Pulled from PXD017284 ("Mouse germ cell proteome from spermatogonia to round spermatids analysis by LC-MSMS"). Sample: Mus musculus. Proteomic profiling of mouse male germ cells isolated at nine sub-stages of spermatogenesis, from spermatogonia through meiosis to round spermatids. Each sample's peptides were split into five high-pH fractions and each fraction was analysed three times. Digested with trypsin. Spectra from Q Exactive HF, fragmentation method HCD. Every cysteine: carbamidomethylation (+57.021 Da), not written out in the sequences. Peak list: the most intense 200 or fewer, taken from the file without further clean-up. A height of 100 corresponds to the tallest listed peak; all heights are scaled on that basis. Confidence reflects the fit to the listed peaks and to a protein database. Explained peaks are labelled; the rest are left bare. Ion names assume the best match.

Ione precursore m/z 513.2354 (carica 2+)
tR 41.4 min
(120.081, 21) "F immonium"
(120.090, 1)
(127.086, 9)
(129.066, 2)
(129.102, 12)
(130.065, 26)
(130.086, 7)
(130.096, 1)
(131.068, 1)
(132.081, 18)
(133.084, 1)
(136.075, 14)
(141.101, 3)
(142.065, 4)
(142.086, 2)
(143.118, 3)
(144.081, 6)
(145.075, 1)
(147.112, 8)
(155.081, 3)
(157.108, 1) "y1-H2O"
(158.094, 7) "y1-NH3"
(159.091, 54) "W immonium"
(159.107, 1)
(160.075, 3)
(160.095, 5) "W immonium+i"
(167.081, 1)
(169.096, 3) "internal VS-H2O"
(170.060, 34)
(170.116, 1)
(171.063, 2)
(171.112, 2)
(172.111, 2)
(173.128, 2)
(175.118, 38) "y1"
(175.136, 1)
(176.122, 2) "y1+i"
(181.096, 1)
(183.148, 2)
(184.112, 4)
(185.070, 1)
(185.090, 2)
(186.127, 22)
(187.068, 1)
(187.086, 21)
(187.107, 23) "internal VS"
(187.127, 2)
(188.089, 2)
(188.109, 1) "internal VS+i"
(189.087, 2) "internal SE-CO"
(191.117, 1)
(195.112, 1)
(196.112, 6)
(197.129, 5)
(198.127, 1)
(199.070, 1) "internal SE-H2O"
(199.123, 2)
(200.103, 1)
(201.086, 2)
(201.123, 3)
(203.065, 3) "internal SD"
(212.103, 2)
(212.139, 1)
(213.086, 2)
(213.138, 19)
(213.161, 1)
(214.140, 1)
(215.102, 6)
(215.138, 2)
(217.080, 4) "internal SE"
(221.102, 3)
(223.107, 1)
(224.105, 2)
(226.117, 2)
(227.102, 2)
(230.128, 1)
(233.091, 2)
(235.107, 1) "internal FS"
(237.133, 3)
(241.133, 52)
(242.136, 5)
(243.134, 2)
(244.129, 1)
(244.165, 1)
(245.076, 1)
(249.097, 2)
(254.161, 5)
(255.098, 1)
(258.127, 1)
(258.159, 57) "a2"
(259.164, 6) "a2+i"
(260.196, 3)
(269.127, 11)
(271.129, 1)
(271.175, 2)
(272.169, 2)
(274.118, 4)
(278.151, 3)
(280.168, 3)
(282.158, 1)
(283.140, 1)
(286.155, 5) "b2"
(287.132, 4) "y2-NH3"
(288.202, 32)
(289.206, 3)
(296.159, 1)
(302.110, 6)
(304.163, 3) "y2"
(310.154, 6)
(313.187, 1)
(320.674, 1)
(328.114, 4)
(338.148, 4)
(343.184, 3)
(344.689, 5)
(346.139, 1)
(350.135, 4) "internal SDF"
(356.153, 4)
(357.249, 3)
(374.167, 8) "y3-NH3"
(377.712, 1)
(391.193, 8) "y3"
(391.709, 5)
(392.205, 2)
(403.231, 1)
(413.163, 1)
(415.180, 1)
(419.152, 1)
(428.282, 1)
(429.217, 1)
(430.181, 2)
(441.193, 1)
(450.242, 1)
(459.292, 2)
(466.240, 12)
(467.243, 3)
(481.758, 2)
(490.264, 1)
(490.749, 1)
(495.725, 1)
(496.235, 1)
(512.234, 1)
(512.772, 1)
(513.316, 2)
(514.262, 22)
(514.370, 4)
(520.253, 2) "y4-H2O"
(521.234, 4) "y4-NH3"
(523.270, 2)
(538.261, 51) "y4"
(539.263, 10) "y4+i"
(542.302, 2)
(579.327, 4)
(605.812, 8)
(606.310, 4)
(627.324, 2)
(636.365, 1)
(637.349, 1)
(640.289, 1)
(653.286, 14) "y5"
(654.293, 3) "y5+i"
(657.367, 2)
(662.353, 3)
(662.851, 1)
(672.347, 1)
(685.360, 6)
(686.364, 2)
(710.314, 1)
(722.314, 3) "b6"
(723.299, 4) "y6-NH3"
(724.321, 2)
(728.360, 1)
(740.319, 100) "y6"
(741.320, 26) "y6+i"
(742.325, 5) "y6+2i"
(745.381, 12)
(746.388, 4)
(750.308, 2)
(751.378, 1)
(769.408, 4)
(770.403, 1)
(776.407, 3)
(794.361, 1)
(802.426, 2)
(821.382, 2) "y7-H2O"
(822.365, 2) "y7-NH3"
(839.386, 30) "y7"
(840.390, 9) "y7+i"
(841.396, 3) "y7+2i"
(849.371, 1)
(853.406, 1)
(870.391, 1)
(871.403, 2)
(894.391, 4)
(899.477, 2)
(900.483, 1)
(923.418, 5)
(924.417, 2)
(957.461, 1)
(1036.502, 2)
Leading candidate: WVSDFSER
Reliability: near certain, 99%
Modifications: none
Chemical formula: C46H64N12O15
Theoretical neutral mass: 1024.4614 Da
Explained intensity: 45%
From protein: Cytoplasmic dynein 1 heavy chain 1 (Dync1h1, Q9JHU4)
Organism: Mus musculus
Measured neutral mass: 1024.456 Da
Order not shown by the fragments: none